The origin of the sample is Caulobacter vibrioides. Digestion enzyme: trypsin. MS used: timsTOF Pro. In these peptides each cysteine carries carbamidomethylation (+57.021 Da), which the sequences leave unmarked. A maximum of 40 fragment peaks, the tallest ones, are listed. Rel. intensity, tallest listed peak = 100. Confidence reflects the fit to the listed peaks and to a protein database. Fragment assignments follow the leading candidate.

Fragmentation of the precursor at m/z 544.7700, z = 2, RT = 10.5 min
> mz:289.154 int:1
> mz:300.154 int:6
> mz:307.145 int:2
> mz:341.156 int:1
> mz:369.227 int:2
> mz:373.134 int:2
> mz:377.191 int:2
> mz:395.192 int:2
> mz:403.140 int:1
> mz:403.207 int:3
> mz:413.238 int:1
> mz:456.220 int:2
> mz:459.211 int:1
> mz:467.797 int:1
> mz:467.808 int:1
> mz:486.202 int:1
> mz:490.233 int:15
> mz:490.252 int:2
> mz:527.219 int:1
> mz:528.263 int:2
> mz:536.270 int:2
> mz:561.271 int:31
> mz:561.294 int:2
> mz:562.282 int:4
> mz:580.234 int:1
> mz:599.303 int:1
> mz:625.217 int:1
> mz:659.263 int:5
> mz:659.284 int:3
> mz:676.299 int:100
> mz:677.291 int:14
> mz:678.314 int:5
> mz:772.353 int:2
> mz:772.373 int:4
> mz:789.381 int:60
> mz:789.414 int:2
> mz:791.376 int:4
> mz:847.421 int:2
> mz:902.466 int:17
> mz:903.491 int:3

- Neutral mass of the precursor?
  Result 1087.525 Da; calc: (m/z − 1.00728) × 2.

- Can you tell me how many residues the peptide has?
  Residues: 10.

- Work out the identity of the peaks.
  403.207: y3, 490.233: y4, 561.271: y5, 676.299: y6, 789.381: y7, 395.192: y7 2+, 902.466: y8, 300.154: b3, 413.238: b4, 528.263: b5, 599.303: b6, 659.263: y6-NH3, 772.353: y7-NH3

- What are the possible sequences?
  GELLDASNNR
Confidence in the match: very high

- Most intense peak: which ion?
  m/z 676.299: y6, the last 6 residues (DASNNR), charge 1+.

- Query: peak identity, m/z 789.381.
  The ion at m/z 789.381 is y7, corresponding to the last 7 residues (LDASNNR), charge 1+.

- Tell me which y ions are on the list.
  y3, y4, y5, y6, y7 and y8.

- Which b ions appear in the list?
  b3, b4, b5 and b6.